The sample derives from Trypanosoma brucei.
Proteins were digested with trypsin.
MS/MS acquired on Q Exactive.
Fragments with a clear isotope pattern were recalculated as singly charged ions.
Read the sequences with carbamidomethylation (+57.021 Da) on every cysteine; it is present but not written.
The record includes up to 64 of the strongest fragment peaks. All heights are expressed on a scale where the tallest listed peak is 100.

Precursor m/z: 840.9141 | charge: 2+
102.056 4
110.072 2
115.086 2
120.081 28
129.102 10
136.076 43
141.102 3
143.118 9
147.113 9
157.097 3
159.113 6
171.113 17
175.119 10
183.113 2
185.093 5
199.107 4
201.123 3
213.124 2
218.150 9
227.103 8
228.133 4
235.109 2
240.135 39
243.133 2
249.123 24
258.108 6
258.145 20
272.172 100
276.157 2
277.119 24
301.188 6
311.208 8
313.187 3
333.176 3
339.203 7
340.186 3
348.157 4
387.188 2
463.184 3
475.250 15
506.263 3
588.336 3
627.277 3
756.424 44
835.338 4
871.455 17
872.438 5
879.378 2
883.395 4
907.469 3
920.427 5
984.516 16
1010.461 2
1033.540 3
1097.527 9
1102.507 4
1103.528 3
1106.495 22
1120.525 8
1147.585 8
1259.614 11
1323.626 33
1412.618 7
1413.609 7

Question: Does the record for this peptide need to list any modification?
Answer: No, none.

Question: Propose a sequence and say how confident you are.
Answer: {"FEADAYIDPAIAQEK": 0.90}

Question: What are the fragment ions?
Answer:
m/z 147.113: y1
m/z 276.157: y2
m/z 475.250: y4
m/z 588.336: y5
m/z 756.424: y7
m/z 871.455: y8
m/z 1147.585: y10
m/z 277.119: b2
m/z 348.157: b3
m/z 463.184: b4
m/z 129.102: y1-H2O
m/z 258.145: y2-H2O
m/z 387.188: y3-NH3
m/z 1259.614: b12-H2O
m/z 249.123: a2
m/z 258.108: ADA internal
m/z 313.187: IAQ internal
m/z 102.056: imm E
m/z 120.081: imm F
m/z 136.076: imm Y

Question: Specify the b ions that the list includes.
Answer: b2, b3 and b4.

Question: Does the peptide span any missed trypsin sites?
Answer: No missed cleavages.